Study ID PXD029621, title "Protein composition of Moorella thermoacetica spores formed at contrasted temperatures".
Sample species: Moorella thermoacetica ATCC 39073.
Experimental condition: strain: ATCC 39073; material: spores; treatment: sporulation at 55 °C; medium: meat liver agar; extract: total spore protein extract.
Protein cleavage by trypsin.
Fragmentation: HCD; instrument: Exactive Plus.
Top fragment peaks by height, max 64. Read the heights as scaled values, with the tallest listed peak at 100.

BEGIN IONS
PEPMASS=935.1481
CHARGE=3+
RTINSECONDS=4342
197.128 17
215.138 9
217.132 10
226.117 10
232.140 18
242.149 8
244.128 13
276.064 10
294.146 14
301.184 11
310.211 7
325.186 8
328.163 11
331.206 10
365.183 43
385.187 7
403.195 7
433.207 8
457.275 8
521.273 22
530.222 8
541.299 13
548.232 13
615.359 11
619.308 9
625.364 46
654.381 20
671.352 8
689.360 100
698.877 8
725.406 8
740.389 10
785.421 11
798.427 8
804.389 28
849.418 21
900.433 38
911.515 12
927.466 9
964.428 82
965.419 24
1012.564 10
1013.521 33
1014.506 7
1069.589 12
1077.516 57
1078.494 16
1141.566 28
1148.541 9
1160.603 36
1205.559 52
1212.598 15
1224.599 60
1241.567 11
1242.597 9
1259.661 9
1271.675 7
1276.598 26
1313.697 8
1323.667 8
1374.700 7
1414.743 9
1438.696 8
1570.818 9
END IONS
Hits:
* TDKPVIGSLTGPFTLAGALC[Carbamidomethyl]DPAGVAM[Oxidation]K (very strong, 99%)
Mods: carbamidomethylation on C20 and oxidation on M27; Elemental formula: C123H203N31O39S2; Explained intensity: 62%; Observed mass: 2802.422 Da
Identified fragments: 689.360 is y7, 964.428 is y9, 1077.516 is y10, 1205.559 is y12, 625.364 is y7-CH4SO, 365.183 is y3, 804.389 is y8, 1141.566 is y12-CH4SO, 1276.598 is y13, 521.273 is y5, 654.381 is b6, 197.128 is internal PV, 1212.598 is y13-CH4SO, 294.146 is y2, 541.299 is b5, 244.128 is internal DK, 911.515 is b9, 1069.589 is b11, 301.184 is y3-CH4SO, 226.117 is internal PAG, 1012.564 is b10, 740.389 is y8-CH4SO, 276.064 is internal C[Carbamidomethyl]D, 215.138 is internal LT, 1148.541 is y11, 1414.743 is b14, 698.877 is b14-H2O++, 325.186 is internal PAGV, 242.149 is internal LAG, 798.427 is b8, 457.275 is y5-CH4SO, 1313.697 is b13, 310.211 is internal PVI, 403.195 is internal TGPF